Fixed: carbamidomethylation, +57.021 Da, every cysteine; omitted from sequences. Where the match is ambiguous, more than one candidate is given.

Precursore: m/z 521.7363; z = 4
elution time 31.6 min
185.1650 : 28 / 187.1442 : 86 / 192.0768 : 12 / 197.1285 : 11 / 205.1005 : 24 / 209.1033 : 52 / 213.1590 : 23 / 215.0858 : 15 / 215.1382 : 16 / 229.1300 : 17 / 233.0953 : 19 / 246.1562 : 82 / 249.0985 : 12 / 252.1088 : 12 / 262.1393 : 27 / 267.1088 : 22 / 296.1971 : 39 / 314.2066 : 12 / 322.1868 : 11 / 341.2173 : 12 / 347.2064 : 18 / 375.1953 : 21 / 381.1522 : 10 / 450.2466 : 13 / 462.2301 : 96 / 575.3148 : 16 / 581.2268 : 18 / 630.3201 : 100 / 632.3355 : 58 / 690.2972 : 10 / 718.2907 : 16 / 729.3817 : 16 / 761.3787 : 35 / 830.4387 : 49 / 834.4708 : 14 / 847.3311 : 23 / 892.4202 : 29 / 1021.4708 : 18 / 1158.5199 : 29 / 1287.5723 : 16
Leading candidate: MTIAENHEHEMEGLSEAR 0.99
Modifications: none; Calculated mass: 2082.9099 Da; Matched intensity: 58%; Cleavages seen: 11 of 17; From protein: Uncharacterized protein (LMXM_22_0730, E9AVQ7); Residues the ladder does not order: M1-T2, I3-H7, A17-R18
Identified fragments:
185.1650 : 28 "unassigned" / 187.1442 : 86 "int(TI-CO)" / 192.0768 : 12 "unassigned" / 197.1285 : 11 "int(TI-H2O)" / 205.1005 : 24 "a2" / 209.1033 : 52 "unassigned" / 213.1590 : 23 "unassigned" / 215.0858 : 15 "b2-H2O" / 215.1382 : 16 "int(TI)" / 229.1300 : 17 "y2-NH3" / 233.0953 : 19 "b2" / 246.1562 : 82 "y2" / 249.0985 : 12 "int(HE-H2O)" / 252.1088 : 12 "int(NH)" / 262.1393 : 27 "unassigned" / 267.1088 : 22 "int(HE)" / 296.1971 : 39 "unassigned" / 314.2066 : 12 "unassigned" / 322.1868 : 11 "unassigned" / 341.2173 : 12 "unassigned" / 347.2064 : 18 "unassigned" / 375.1953 : 21 "y3" / 381.1522 : 10 "int(ENH)" / 450.2466 : 13 "unassigned" / 462.2301 : 96 "y4" / 575.3148 : 16 "y5" / 581.2268 : 18 "unassigned" / 630.3201 : 100 "unassigned" / 632.3355 : 58 "y6" / 690.2972 : 10 "unassigned" / 718.2907 : 16 "b12-NH3++" / 729.3817 : 16 "unassigned" / 761.3787 : 35 "y7" / 830.4387 : 49 "unassigned" / 834.4708 : 14 "unassigned" / 847.3311 : 23 "unassigned" / 892.4202 : 29 "y8" / 1021.4708 : 18 "y9" / 1158.5199 : 29 "y10" / 1287.5723 : 16 "y11"

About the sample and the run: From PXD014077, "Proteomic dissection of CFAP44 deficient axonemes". The sample derives from Leishmania mexicana MHOM/GT/2001/U1103. The protein sample was treated with trypsin for digestion. Tandem mass spectra were obtained on Q Exactive by means of HCD fragmentation.